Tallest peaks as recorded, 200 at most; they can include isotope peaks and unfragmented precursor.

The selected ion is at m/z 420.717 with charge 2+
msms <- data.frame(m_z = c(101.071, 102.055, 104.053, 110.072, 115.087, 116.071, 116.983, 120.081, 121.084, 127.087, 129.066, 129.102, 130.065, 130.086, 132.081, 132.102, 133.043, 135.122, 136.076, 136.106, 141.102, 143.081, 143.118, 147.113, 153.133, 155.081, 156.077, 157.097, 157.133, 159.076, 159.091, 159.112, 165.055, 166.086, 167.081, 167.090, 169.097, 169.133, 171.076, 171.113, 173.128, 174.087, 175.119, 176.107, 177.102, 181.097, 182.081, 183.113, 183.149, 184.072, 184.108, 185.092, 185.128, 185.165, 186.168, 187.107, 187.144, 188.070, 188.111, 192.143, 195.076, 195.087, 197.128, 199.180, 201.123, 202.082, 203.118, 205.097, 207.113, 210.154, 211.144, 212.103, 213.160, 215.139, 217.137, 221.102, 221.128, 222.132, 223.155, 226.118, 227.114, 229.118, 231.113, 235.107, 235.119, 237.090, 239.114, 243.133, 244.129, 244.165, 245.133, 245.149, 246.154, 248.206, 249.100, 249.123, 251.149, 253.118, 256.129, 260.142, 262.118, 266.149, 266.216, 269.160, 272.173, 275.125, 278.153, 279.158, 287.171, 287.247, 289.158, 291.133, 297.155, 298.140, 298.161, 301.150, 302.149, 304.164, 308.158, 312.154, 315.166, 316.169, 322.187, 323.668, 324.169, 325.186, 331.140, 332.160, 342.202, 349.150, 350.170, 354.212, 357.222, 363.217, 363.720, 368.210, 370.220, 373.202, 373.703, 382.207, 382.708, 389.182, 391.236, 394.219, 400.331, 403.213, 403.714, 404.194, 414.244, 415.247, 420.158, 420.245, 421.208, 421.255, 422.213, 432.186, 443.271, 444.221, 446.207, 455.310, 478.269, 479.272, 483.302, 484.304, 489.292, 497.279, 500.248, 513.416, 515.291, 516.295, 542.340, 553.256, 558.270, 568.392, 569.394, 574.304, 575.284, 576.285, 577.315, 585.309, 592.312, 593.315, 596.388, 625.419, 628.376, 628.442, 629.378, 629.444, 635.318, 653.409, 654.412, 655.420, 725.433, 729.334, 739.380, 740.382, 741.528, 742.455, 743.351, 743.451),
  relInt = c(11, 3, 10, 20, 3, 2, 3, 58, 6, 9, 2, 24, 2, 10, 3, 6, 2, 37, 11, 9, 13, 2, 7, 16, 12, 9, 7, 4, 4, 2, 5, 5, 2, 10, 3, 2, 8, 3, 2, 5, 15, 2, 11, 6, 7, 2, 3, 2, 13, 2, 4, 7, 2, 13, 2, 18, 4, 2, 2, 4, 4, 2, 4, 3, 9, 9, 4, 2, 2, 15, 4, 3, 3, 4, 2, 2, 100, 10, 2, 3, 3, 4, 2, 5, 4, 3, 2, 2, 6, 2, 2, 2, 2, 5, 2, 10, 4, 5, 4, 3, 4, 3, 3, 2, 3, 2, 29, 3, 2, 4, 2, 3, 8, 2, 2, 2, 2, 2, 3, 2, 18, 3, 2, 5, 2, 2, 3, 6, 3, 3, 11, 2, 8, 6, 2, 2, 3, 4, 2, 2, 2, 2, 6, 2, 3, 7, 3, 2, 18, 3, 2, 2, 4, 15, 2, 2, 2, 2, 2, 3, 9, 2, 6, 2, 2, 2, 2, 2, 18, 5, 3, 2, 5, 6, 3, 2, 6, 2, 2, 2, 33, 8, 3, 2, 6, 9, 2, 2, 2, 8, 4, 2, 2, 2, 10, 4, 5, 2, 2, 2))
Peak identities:
| m/z | ion |
|---|---|
| 147.113 | y1 |
| 278.153 | y2 |
| 391.236 | y3 |
| 478.269 | y4 |
| 592.312 | y5 |
| 739.380 | y6 |
| 249.123 | b2 |
| 129.102 | y1-H2O |
| 130.086 | y1-NH3 |
| 260.142 | y2-H2O |
| 574.304 | y5-H2O |
| 575.284 | y5-NH3 |
| 231.113 | b2-H2O |
| 432.186 | b4-H2O |
| 221.128 | a2 |
| 297.155 | NSI-H2O internal |
| 315.166 | NSI internal |
| 331.140 | FNS-H2O internal |
| 349.150 | FNS internal |
| 446.207 | NSIM internal |
| 104.053 | imm. M |
| 120.081 | imm. F |
| 121.084 | imm. F 13C |
| 222.132 | a2 13C |
| 279.158 | y2 13C |
| 298.161 | NSI-H2O internal 13C |
| 316.169 | NSI internal 13C |
| 479.272 | y4 13C |
| 576.285 | y5-NH3 13C |
| 593.315 | y5 13C |
| 740.382 | y6 13C |
Plausible peptides:
- TFNSIMK, probability 0.99
Modified residues: none; Monoisotopic mass: 839.4211 Da; Precursor neutral mass: 839.419 Da; Specificity: one end was not made by the enzyme; Residues whose order the peaks leave open: none

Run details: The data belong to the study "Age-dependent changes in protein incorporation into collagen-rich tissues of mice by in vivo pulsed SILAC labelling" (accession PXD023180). The sample material stems from Mus musculus. Sample conditions: treatment: pulsed SILAC heavy lysine diet. Proteins were proteolysed with trypsin. Precursors were fragmented using HCD.